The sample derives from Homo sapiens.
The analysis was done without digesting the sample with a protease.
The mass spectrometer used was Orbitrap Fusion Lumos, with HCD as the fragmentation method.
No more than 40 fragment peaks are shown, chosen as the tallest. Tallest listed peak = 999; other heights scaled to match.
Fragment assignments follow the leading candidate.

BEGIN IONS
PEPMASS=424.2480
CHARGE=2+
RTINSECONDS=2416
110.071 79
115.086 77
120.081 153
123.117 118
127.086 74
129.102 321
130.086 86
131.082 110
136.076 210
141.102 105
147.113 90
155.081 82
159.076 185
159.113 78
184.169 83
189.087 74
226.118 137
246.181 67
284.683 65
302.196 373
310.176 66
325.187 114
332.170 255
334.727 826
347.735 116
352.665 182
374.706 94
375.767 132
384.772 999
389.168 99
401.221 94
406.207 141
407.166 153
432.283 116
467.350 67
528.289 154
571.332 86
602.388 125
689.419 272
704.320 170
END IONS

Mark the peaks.
129.102: y1-H2O, 130.086: y1-NH3, 131.082: a2, 147.113: y1, 159.076: b2, 246.181: y2, 432.283: y4, 602.388: y6, 689.419: y7

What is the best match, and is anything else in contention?
ASSGLSVVK
Confidence in the match: 0.98

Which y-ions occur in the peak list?
y1, y2, y4, y6 and y7.

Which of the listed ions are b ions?
b2.